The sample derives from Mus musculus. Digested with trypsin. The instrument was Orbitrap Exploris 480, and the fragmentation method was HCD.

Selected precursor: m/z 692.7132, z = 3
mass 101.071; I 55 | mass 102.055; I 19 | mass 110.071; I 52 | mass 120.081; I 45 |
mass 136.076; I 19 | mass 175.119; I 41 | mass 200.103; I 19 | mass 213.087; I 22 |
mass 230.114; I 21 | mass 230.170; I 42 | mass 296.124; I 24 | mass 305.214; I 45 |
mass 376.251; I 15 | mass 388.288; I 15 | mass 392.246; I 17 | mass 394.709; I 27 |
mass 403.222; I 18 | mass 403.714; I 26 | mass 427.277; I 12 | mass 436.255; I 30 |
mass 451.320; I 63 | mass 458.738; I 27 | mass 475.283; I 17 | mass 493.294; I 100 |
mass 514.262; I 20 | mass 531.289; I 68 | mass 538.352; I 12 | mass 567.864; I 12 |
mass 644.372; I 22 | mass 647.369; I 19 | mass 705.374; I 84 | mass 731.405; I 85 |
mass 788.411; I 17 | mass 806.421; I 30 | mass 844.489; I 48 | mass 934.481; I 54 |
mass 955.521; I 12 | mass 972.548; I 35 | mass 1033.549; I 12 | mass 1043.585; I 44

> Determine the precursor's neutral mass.
Using (m/z − 1.00728) × 3, the mass is 2075.118 Da.

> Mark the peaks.
493.29 b2
731.41 y7
705.37 b4
531.29 y5
101.07 immonium Q
934.48 b6
844.49 y8
305.21 intact tag
1043.59 y10
175.12 y1
972.55 y9
806.42 b5
644.37 y6
213.09 internal-PD
230.11 internal-TQ
514.26 y5-NH3
200.10 internal-AQ
788.41 b5-H2O
475.28 b2-H2O
392.25 b1
955.52 y9-NH3
1033.55 b7

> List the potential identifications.
(tmtpro)-STPDTQVAQLSLPTASR
Certainty: firm

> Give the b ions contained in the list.
b1, b2, b4, b5, b6 and b7.

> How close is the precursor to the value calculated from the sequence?
Calculated m/z: 692.7134; error: -0.3 ppm.

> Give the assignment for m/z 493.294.
m/z 493.294: b2, the first 2 residues (ST), charge 1+.

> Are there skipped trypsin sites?
No, none.